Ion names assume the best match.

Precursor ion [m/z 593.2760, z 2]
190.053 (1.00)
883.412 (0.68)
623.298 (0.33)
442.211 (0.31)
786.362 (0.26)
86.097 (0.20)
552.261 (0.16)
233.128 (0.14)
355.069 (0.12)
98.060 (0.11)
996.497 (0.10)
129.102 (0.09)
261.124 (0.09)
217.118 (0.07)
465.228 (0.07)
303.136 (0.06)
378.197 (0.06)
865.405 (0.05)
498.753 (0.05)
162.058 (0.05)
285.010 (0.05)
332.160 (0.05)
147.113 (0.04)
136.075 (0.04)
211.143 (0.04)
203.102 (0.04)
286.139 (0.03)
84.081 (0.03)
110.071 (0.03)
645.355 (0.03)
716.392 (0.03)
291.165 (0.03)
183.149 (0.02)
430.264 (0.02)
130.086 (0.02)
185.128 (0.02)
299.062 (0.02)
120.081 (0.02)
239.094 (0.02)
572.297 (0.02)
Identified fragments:
y1 +K: 147.113
y3 +GS: 291.165
y4 +S: 378.197
y5 +S: 465.228
y6 +S: 552.261
y7 +A: 623.298
y8 +Y: 786.362
y9 +P: 883.412
y9(2+): 442.211
y10 +L: 996.497
y10(2+): 498.753
b1 +[Acetyl]-M[Oxidation]: 190.053
b2 +L: 303.136
y1-H2O: 129.102
y1-NH3: 130.086
y2-NH3: 217.118
y9-H2O: 865.405
a1: 162.058
int LP-CO: 183.149
int LP: 211.143
int PY-CO: 233.128
int PY: 261.124
int PYA: 332.160
imm(K-NH3): 84.081
imm(L/I): 86.097
imm(Y): 136.075
Sequence: [Acetyl]-M[Oxidation]LPYASSSGSK - confident, 99%
PTMs: acetylation on the N-terminus and oxidation on M1; Error: -0.8 ppm; Protein match: ANP1 protein (SMACR_03808, A0A8S9A0N7); Position in protein: 1-11; Order not shown by the fragments: G9-S10

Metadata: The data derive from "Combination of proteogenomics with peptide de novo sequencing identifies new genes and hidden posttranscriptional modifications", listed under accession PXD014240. The biological material was derived from Sordaria macrospora. Conditions of this sample: strain: R19027 (wild type); genotype: wild type; genome: PRJNA391581; material: mycelium; time: 7 days; medium: BMM liquid medium; method: trypsin digestion, pH 8. For digestion, trypsin was used.